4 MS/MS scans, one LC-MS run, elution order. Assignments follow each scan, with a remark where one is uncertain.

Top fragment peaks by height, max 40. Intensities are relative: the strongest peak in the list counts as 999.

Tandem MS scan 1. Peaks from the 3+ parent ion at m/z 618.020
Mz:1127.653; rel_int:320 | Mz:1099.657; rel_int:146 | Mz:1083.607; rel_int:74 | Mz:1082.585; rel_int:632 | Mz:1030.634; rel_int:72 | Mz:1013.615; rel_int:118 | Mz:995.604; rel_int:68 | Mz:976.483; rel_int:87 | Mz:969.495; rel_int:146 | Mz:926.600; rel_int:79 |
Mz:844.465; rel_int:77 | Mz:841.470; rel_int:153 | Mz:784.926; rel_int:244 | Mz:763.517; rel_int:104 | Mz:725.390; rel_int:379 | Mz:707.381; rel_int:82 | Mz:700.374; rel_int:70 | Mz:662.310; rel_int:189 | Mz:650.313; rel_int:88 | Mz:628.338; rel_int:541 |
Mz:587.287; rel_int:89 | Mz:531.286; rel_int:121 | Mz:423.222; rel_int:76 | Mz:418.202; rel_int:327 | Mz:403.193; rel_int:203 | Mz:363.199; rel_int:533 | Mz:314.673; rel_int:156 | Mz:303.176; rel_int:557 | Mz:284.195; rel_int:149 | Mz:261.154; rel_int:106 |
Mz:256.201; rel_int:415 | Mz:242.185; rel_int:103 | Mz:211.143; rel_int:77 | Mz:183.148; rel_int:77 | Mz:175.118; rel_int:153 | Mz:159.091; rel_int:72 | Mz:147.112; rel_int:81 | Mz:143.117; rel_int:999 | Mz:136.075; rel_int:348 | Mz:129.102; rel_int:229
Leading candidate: unidentified

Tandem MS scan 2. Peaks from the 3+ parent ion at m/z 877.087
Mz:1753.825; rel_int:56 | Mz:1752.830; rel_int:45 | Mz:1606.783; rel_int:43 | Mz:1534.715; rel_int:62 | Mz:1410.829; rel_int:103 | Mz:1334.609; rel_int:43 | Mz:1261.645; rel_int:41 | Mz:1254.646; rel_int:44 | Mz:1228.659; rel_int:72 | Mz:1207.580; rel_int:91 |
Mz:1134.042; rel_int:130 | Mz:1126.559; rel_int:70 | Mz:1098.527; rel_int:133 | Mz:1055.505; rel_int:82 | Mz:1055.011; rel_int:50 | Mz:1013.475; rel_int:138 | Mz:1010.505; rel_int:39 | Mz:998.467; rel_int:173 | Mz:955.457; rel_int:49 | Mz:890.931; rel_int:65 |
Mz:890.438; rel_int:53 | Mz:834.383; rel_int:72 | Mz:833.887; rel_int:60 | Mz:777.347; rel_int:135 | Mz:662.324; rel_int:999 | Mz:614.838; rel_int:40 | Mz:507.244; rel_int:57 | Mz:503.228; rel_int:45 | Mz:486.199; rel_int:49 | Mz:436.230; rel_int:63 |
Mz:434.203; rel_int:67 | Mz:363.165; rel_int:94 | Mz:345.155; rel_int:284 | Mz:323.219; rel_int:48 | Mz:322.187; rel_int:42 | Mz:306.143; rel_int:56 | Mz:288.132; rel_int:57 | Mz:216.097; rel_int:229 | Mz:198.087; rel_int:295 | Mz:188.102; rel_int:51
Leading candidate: (cam)-GTFASLSELHC(cam)DKLHVDPENFR
Probability: 70%
Assigned peaks: [(322.187, "y2"), (436.230, "y3"), (662.324, "y5"), (777.347, "y6"), (1013.475, "y8"), (507.244, "y8++"), (1126.559, "y9"), (1254.646, "y10"), (833.887, "y13++"), (890.438, "y14++"), (998.467, "y16++"), (1055.011, "y17++"), (1098.527, "y18++"), (1134.042, "y19++"), (1207.580, "y20++"), (216.097, "b2"), (363.165, "b3"), (434.203, "b4"), (1753.825, "b15"), (198.087, "b2-H2O"), (345.155, "b3-H2O"), (503.228, "b5-H2O"), (188.102, "a2"), (288.132, "FAS-H2O internal"), (306.143, "FAS internal"), (834.383, "y13++ M+1"), (1055.505, "y17++ M+1")]

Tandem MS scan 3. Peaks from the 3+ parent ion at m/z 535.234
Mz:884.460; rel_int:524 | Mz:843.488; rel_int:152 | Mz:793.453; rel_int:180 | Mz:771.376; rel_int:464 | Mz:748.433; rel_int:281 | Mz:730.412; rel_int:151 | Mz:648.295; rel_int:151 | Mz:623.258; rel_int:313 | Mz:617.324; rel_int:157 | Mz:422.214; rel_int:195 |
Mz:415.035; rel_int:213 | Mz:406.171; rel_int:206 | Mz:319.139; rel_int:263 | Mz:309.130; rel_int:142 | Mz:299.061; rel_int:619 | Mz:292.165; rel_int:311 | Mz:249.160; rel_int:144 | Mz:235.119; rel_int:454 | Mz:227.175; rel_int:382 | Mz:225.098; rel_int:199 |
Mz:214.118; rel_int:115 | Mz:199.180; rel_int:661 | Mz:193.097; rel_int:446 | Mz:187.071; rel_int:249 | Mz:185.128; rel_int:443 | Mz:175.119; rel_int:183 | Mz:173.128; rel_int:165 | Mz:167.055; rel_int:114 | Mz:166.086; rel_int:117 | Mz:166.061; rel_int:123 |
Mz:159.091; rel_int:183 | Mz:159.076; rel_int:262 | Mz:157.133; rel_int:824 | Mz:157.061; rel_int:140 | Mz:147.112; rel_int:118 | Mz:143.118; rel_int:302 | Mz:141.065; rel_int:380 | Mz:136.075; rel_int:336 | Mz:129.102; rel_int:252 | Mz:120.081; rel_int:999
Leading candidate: ADPHLC(cam)DFLESHY
Probability: 65%
Assigned peaks: [(319.139, "y2"), (406.171, "y3"), (648.295, "y5"), (187.071, "b2"), (159.076, "a2"), (623.258, "PHLC(cam)D internal"), (120.081, "imm F"), (136.075, "imm Y")]

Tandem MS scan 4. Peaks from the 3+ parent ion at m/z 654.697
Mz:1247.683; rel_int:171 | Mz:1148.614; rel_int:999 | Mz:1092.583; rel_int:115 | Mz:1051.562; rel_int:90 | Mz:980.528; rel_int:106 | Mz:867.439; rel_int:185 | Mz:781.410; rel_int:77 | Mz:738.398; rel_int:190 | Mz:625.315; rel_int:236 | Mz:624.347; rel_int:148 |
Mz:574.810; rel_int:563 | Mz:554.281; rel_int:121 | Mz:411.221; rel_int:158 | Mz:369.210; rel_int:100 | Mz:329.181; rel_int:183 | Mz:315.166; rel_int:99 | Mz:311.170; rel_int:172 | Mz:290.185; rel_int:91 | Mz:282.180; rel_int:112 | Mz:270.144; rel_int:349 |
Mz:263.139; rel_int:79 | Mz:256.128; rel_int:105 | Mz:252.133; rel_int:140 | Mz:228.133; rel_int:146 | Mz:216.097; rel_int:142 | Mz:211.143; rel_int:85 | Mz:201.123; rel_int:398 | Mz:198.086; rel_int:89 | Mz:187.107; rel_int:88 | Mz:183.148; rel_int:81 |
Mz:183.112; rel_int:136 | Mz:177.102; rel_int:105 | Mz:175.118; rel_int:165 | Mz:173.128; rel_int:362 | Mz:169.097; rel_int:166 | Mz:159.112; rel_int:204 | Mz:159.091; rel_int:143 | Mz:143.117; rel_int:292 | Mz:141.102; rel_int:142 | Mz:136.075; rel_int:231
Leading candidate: ISSVQSIVPALEIANAH(cam)R
Probability: 70%
Assigned peaks: [(175.118, "y1"), (554.281, "y4"), (625.315, "y5"), (738.398, "y6"), (867.439, "y7"), (980.528, "y8"), (1051.562, "y9"), (1148.614, "y10"), (574.810, "y10++"), (1247.683, "y11"), (624.347, "y11++"), (201.123, "b2"), (183.112, "b2-H2O"), (270.144, "b3-H2O"), (369.210, "b4-H2O"), (173.128, "a2"), (141.102, "PA-CO internal"), (159.112, "SV-CO internal"), (169.097, "PA internal"), (187.107, "SV internal"), (198.086, "QS-H2O internal"), (216.097, "QS internal"), (228.133, "VQ internal"), (282.180, "PAL internal"), (311.170, "QSI-H2O internal"), (315.166, "SVQ internal"), (329.181, "QSI internal"), (411.221, "PALE internal")]

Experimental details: The sample: material: liver. enzyme=trypsin. Method used for fragmentation: HCD.